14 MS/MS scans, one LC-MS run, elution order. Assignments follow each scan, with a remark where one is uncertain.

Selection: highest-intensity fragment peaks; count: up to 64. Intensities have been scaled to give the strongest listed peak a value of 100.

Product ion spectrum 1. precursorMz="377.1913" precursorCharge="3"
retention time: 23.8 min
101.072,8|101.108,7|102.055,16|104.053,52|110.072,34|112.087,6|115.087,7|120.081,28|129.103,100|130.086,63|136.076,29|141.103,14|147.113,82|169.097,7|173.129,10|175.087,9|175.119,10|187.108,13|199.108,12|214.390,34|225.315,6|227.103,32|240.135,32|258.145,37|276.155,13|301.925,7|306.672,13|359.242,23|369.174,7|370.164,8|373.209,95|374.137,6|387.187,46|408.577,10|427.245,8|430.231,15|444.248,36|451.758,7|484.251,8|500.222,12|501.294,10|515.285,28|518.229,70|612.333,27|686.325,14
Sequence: KEEMPAAPEK
Estimated probability: 99%
Alternatives: nothing close
Assigned peaks:
m/z 101.11: a1
m/z 102.06: imm E
m/z 104.05: imm M
m/z 129.10: y1-H2O
m/z 130.09: y1-NH3
m/z 141.10: int(PA-CO)
m/z 147.11: y1
m/z 169.10: int(PA)
m/z 187.11: y3++
m/z 199.11: int(PE-CO)
m/z 227.10: int(PE)
m/z 240.14: b2-H2O
m/z 258.15: b2
m/z 276.16: y2
m/z 306.67: y6++
m/z 369.17: b3-H2O
m/z 370.16: b3-NH3
m/z 373.21: y3
m/z 387.19: b3
m/z 444.25: y4
m/z 500.22: b4-H2O
m/z 515.29: y5
m/z 518.23: b4
m/z 612.33: y6
m/z 686.33: b6

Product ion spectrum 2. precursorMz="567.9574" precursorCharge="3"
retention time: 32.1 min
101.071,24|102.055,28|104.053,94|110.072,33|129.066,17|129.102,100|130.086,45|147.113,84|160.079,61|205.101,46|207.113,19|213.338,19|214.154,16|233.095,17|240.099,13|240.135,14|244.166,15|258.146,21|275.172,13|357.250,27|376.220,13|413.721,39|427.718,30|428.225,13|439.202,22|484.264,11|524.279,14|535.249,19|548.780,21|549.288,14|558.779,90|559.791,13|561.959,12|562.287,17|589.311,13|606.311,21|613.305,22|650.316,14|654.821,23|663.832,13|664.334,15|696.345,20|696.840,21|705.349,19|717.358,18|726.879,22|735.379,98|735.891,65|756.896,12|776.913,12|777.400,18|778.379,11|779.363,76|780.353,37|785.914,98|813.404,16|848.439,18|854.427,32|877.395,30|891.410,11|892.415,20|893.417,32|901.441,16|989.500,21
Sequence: MTSIRQHLEETTQK
Estimated probability: 99%
Alternatives: nothing close
Assigned peaks:
m/z 101.07: imm Q
m/z 102.06: imm E
m/z 104.05: imm M
m/z 110.07: imm H
m/z 129.10: y1-H2O
m/z 130.09: y1-NH3
m/z 147.11: y1
m/z 205.10: a2
m/z 233.10: b2
m/z 258.15: y2-NH3
m/z 275.17: y2
m/z 376.22: y3
m/z 427.72: b7++
m/z 484.26: b8++
m/z 524.28: y13+++
m/z 548.78: b9++
m/z 561.96: precursor-H2O+++
m/z 562.29: precursor-NH3+++
m/z 589.31: b5
m/z 606.31: y5
m/z 613.31: b10++
m/z 654.82: b11-H2O++
m/z 663.83: b11++
m/z 664.33: b11++ iso1
m/z 705.35: b12-H2O++
m/z 717.36: b6
m/z 726.88: y12-NH3++
m/z 735.38: y12++
m/z 776.91: y13-H2O++
m/z 777.40: y13-NH3++
m/z 778.38: b13++
m/z 785.91: y13++
m/z 848.44: y7
m/z 854.43: b7

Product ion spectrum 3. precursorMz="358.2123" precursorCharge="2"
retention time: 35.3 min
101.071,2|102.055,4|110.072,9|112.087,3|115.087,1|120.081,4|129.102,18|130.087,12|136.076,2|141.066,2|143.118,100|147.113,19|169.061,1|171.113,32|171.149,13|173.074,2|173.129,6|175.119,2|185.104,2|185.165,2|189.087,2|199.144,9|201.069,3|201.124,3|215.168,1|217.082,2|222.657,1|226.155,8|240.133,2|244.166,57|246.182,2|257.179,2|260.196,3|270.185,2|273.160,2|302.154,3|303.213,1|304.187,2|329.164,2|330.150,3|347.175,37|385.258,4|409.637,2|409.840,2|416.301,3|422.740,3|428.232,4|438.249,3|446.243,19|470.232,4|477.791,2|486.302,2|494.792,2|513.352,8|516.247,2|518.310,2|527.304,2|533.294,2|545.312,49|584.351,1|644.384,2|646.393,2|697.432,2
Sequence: AVVVCPK
Estimated probability: 99%
Alternatives: nothing close
Assigned peaks:
m/z 129.10: y1-H2O
m/z 130.09: y1-NH3
m/z 143.12: a2
m/z 147.11: y1
m/z 171.11: b2
m/z 171.15: int(VV-CO)
m/z 173.07: int(CP-CO)
m/z 199.14: int(VV)
m/z 201.07: int(CP)
m/z 226.16: y2-H2O
m/z 244.17: y2
m/z 273.16: y5++
m/z 302.15: int(VVC)
m/z 329.16: y3-H2O
m/z 330.15: y3-NH3
m/z 347.18: y3
m/z 428.23: y4-H2O
m/z 446.24: y4
m/z 545.31: y5
m/z 644.38: y6

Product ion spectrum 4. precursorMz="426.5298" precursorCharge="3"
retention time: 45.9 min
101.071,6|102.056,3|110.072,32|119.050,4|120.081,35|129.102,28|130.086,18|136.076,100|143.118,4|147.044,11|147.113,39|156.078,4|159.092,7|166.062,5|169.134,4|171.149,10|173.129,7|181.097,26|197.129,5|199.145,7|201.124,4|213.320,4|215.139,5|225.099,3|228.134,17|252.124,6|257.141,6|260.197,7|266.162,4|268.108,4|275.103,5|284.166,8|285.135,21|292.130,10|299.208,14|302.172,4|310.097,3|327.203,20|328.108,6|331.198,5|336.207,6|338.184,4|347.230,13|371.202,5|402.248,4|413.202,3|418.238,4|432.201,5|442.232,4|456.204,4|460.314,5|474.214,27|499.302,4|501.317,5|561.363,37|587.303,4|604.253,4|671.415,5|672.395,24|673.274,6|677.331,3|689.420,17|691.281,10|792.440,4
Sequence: FHFGDSLCSHK
Estimated probability: 99%
Alternatives: nothing close
Assigned peaks:
m/z 110.07: imm H
m/z 120.08: imm F
m/z 129.10: y1-H2O
m/z 130.09: y1-NH3
m/z 147.11: y1
m/z 257.14: a2
m/z 266.16: y2-H2O
m/z 285.14: b2
m/z 310.10: int(CSH-H2O)
m/z 328.11: int(CSH)
m/z 371.20: y3
m/z 432.20: b3
m/z 456.20: y4-H2O
m/z 474.21: y4
m/z 587.30: y5
m/z 604.25: b5
m/z 673.27: b6-H2O
m/z 691.28: b6

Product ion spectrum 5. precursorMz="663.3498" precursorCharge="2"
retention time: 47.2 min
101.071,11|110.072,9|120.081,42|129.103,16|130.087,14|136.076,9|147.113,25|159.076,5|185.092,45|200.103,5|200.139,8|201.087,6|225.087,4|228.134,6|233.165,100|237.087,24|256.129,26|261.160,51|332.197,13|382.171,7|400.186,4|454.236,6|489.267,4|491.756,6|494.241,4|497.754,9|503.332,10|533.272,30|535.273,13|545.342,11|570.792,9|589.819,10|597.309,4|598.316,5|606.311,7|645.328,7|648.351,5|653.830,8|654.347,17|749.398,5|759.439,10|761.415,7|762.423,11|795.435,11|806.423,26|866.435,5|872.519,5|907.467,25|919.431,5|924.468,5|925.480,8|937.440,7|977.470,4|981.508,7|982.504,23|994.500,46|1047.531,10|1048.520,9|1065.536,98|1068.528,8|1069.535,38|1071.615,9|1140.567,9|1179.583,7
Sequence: FIASTGMDRSLK
Estimated probability: 99%
Alternatives: nothing close
Assigned peaks:
m/z 120.08: imm F
m/z 129.10: y1-H2O
m/z 130.09: y1-NH3
m/z 147.11: y1
m/z 159.08: int(AS)
m/z 233.17: a2
m/z 261.16: b2
m/z 332.20: b3
m/z 454.24: y8++
m/z 497.75: y9++
m/z 503.33: y4
m/z 533.27: y10++
m/z 589.82: y11++
m/z 654.35: precursor-H2O++
m/z 749.40: y6
m/z 806.42: y7
m/z 907.47: y8
m/z 977.47: y9-NH3
m/z 994.50: y9
m/z 1047.53: y10-H2O
m/z 1065.54: y10
m/z 1179.58: b11

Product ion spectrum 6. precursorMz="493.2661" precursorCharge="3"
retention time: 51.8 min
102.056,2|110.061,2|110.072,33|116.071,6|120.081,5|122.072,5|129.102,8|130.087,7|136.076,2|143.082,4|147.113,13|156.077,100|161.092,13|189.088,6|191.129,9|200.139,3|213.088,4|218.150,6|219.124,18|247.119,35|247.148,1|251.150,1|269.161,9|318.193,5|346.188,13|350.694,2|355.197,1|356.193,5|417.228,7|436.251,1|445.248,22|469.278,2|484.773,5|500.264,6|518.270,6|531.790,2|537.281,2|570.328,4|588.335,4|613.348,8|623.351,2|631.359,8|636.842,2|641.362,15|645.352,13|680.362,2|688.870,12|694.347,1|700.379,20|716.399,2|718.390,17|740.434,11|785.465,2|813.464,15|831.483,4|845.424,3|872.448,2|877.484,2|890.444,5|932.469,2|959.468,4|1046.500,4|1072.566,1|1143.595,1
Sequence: TSNIRANFENLAK
Estimated probability: 99%
Alternatives: nothing close
Assigned peaks:
m/z 102.06: imm E
m/z 120.08: imm F
m/z 129.10: y1-H2O
m/z 130.09: y1-NH3
m/z 147.11: y1
m/z 161.09: a2
m/z 189.09: b2
m/z 200.14: y2-H2O
m/z 218.15: y2
m/z 531.79: y9++
m/z 588.34: y10++
m/z 636.84: y11-NH3++
m/z 645.35: y11++
m/z 680.36: y12-NH3++
m/z 688.87: y12++

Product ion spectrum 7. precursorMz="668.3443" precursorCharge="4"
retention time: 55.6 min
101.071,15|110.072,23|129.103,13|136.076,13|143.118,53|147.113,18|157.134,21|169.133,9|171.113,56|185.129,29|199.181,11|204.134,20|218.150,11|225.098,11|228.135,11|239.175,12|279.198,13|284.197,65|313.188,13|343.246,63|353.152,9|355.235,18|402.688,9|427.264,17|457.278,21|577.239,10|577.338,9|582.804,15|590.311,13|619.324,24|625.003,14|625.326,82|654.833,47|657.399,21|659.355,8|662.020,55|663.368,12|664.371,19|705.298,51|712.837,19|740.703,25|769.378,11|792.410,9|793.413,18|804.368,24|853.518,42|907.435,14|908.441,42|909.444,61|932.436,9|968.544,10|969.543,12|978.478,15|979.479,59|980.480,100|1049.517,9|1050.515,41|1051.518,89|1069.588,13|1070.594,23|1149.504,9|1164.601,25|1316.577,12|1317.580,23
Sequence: LLSHPFLSTHLGSSVARSGESSSEGK
Estimated probability: 60%
Alternatives: nothing close
Assigned peaks:
m/z 110.07: imm H
m/z 129.10: y1-H2O
m/z 147.11: y1
m/z 199.18: a2
m/z 204.13: y2
m/z 712.84: y15++
m/z 740.70: y22+++
m/z 769.38: y16++
m/z 979.48: y20-H2O++
Looks chimeric with: GILAADESTGSIAK, charge 2, m/z 666.85; its peaks: b2 171.11, y2 218.15, b3 284.20, b4 355.24, y7 663.37, y8 792.41, y9 907.44, y10 978.48, y11 1049.52

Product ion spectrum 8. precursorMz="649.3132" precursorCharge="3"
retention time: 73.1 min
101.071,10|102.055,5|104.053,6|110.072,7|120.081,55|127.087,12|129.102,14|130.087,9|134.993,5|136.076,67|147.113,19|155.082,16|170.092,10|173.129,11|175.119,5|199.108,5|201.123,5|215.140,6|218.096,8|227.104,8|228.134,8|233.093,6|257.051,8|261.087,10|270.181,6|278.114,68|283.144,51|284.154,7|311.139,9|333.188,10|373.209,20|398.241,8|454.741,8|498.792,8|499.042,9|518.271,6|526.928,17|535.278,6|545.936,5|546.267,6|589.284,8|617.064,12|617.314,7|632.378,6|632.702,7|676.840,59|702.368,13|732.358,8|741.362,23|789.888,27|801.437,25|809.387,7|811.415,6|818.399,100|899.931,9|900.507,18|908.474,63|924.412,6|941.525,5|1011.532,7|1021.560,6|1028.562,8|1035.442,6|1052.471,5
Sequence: FYGPEGPYGVFAGRDASR
Estimated probability: 90%
Alternatives: nothing close
Assigned peaks:
m/z 102.06: imm E
m/z 120.08: imm F
m/z 127.09: int(GP-CO)
m/z 136.08: imm Y
m/z 155.08: int(GP)
m/z 175.12: y1
m/z 199.11: int(PE-CO)
m/z 227.10: int(PE)
m/z 283.14: a2
m/z 311.14: b2
m/z 333.19: y3
m/z 518.27: y10++
m/z 526.93: y15+++
m/z 545.94: y16+++
m/z 546.27: y16+++ iso1
m/z 676.84: y13++
m/z 732.36: y14-H2O++
m/z 741.36: y14++
m/z 789.89: y15++
m/z 809.39: y16-H2O++
m/z 818.40: y16++
m/z 899.93: y17++

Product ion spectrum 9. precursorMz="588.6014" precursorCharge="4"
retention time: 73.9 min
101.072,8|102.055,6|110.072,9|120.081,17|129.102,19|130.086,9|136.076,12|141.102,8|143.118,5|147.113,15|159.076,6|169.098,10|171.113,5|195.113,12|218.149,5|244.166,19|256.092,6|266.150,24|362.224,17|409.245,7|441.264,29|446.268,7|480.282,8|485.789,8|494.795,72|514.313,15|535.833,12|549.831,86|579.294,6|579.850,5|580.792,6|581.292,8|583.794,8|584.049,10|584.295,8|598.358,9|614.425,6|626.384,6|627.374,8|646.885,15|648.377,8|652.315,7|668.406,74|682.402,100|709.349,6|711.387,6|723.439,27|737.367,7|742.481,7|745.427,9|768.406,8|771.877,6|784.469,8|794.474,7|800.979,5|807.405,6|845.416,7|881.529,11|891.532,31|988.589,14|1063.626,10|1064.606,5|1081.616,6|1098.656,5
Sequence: RRAPAPPAPLAPPAPPAPPALTPK
Estimated probability: 99%
Alternatives: nothing close
Assigned peaks:
m/z 129.10: y1-H2O
m/z 130.09: y1-NH3
m/z 141.10: int(AP-CO)
m/z 147.11: y1
m/z 169.10: int(AP)
m/z 195.11: int(PP)
m/z 244.17: y2
m/z 266.15: int(PAP)
m/z 362.22: y7++
m/z 409.25: b8++
m/z 446.27: y9++
m/z 480.28: int(PPALT)
m/z 485.79: y10-H2O++
m/z 494.80: y10++
m/z 514.31: b10++
m/z 549.83: b11++
m/z 598.36: b12++
m/z 626.38: y6
m/z 646.89: b13++
m/z 682.40: b14++
m/z 723.44: y7
m/z 794.47: y8
m/z 891.53: y9
m/z 988.59: y10
m/z 1098.66: b11

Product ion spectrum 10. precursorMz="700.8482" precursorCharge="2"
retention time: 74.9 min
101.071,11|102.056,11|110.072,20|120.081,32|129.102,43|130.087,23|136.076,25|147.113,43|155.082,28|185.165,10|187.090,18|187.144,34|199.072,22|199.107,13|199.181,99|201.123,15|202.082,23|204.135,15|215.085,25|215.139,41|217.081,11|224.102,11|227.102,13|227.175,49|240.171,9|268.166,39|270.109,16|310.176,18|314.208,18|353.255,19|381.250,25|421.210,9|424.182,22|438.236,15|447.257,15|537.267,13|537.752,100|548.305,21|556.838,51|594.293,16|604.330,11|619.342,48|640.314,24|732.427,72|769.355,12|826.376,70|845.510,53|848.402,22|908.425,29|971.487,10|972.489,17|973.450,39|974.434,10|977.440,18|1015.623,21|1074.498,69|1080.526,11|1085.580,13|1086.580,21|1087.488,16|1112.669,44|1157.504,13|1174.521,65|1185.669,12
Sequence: LLSNFGECVQYK
Estimated probability: 99%
Alternatives: nothing close
Assigned peaks:
m/z 101.07: imm Q
m/z 102.06: imm E
m/z 120.08: imm F
m/z 129.10: y1-H2O
m/z 130.09: y1-NH3
m/z 136.08: imm Y
m/z 147.11: y1
m/z 199.18: a2
m/z 227.18: b2
m/z 310.18: y2
m/z 314.21: b3
m/z 421.21: y3-NH3
m/z 438.24: y3
m/z 640.31: y5
m/z 769.36: y6
m/z 826.38: y7
m/z 973.45: y8
m/z 1074.50: b10-NH3
m/z 1087.49: y9
m/z 1157.50: y10-NH3
m/z 1174.52: y10

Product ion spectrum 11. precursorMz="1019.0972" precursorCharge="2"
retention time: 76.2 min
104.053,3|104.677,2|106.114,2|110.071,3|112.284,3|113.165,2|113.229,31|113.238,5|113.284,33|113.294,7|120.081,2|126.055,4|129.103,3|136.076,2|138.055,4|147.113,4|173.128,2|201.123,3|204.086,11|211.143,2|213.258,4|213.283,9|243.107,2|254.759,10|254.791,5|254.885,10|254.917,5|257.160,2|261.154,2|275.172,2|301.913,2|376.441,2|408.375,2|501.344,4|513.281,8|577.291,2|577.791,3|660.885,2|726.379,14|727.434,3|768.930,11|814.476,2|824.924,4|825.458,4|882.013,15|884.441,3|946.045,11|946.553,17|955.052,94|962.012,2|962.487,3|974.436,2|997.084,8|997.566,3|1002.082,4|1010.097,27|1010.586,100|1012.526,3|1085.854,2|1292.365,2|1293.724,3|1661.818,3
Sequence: NRIERVLGATLSPELIQK
Estimated probability: 90%
Alternatives: nothing close
Assigned peaks:
m/z 129.10: y1-H2O
m/z 147.11: y1
m/z 257.16: y2-H2O
m/z 275.17: y2
m/z 501.34: y4
m/z 513.28: b4
m/z 727.43: y6
m/z 768.93: b14++
m/z 814.48: y7
m/z 882.01: b16++
m/z 946.05: b17++
m/z 946.55: b17++ iso1
m/z 1010.10: precursor-H2O++
m/z 1010.59: precursor-NH3++
m/z 1293.72: b12-NH3

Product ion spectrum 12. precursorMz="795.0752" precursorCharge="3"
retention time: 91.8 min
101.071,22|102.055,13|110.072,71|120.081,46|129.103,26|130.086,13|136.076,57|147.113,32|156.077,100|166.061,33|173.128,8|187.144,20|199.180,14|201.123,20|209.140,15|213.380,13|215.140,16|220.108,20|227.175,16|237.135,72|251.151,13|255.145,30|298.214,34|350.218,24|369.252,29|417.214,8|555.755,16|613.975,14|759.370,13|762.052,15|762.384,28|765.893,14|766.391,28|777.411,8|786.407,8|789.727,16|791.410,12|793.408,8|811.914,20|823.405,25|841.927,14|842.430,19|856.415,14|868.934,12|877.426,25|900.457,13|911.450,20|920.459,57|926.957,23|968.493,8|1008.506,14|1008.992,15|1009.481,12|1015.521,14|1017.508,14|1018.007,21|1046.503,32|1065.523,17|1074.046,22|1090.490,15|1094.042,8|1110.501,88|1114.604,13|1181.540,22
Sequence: VHLTENGLRTDIGDTMVYLVH
Estimated probability: 90%
Alternatives: nothing close
Assigned peaks:
m/z 102.06: imm E
m/z 110.07: imm H
m/z 136.08: imm Y
m/z 156.08: y1
m/z 209.14: a2
m/z 237.14: b2
m/z 255.15: y2
m/z 350.22: b3
m/z 762.05: y20+++
m/z 762.38: y20+++ iso1
m/z 811.91: b15++
m/z 868.93: b16-NH3++
m/z 877.43: b16++
m/z 926.96: b17++
m/z 1008.51: b18++
m/z 1008.99: y18-NH3++
m/z 1017.51: y18++
m/z 1018.01: y18++ iso1
m/z 1065.52: y19-NH3++
m/z 1074.05: y19++

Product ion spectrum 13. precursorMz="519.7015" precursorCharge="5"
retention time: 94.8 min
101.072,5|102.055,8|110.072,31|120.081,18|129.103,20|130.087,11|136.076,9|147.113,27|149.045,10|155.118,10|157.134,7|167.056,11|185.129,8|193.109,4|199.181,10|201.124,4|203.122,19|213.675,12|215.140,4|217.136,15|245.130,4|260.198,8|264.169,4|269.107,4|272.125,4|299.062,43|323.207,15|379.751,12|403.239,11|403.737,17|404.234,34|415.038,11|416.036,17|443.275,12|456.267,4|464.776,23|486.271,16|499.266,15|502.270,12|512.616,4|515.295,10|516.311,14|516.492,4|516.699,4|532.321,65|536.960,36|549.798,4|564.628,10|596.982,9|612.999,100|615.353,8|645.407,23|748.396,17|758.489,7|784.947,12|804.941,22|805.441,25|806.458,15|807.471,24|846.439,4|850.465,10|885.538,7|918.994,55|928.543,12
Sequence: HMFVLRERPETVLIDLIQRTK
Estimated probability: 90%
Alternatives: nothing close
Assigned peaks:
m/z 101.07: imm Q
m/z 102.06: imm E
m/z 110.07: imm H
m/z 120.08: imm F
m/z 129.10: y1-H2O
m/z 130.09: y1-NH3
m/z 147.11: y1
m/z 201.12: int(TV)
m/z 269.11: b2
m/z 323.21: y5++
m/z 379.75: y6++
m/z 499.27: b12+++
m/z 515.30: y4-NH3
m/z 532.32: y4
m/z 536.96: b13+++
m/z 613.00: b15+++
m/z 645.41: y5
m/z 748.40: b12++
m/z 758.49: y6
m/z 804.94: b13++
m/z 805.44: b13++ iso1
m/z 918.99: b15++

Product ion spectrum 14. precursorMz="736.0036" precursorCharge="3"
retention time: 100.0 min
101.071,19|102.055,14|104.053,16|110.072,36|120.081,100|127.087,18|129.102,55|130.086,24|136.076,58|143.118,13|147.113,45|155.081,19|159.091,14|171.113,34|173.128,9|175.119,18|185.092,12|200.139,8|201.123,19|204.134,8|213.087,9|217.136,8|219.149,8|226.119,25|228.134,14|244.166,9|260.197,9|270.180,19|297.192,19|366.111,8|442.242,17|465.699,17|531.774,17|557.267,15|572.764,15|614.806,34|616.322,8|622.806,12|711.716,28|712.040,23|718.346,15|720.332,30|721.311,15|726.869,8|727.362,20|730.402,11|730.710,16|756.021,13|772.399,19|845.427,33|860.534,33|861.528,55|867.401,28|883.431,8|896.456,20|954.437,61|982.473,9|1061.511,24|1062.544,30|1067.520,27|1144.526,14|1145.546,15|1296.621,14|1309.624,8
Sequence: IGVFCDFDGGQLSFYDAHSK
Estimated probability: 99%
Alternatives: nothing close
Assigned peaks:
m/z 101.07: imm Q
m/z 110.07: imm H
m/z 120.08: imm F
m/z 129.10: y1-H2O
m/z 130.09: y1-NH3
m/z 136.08: imm Y
m/z 143.12: a2
m/z 147.11: y1
m/z 171.11: b2
m/z 270.18: b3
m/z 366.11: int(FCD)
m/z 442.24: y4
m/z 557.27: y5
m/z 720.33: y6
m/z 867.40: y7
m/z 954.44: y8
m/z 1067.52: y9
m/z 1309.62: y12

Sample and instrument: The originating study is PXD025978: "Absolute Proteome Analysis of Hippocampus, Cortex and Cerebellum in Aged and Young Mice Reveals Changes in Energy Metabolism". The sample was obtained from Mus musculus. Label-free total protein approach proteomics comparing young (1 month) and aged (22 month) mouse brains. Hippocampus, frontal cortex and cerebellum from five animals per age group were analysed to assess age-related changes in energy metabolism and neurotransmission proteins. The proteins underwent trypsin digestion. MS instrument: Q Exactive HF | fragmentation: HCD.